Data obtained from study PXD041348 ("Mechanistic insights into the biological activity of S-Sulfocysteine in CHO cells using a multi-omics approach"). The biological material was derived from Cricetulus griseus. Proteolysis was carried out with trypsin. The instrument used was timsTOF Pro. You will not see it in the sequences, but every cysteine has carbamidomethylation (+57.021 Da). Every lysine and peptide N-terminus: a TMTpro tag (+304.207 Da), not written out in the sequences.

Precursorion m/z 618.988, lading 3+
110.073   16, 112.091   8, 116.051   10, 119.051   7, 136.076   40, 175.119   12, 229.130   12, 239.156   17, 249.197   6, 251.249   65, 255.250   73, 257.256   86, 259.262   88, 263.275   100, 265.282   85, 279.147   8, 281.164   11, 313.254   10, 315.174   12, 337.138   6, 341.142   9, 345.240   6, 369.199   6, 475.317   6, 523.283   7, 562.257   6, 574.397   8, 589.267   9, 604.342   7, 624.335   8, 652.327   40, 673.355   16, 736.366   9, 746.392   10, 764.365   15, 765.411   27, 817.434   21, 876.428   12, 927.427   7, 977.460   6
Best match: SMELLTSSLNEGRN
Confidence: good, 85%
Modifications: only the fixed ones
Elemental formula: C70[13C]7H132N20[15N]2O28S
Monoisotopic mass: 1853.9478 Da
Cleavages seen: 5 of 13
Measured neutral mass: 1853.942 Da
Termini: one end was not made by the enzyme
Stretches of unproven order: S1-M2, T6-L9, N10-N14
Peak identities: [(589.267, "y5"), (977.460, "y9"), (523.283, "b2 +SM"), (652.327, "b3 +E"), (765.411, "b4 +L"), (624.335, "a3")]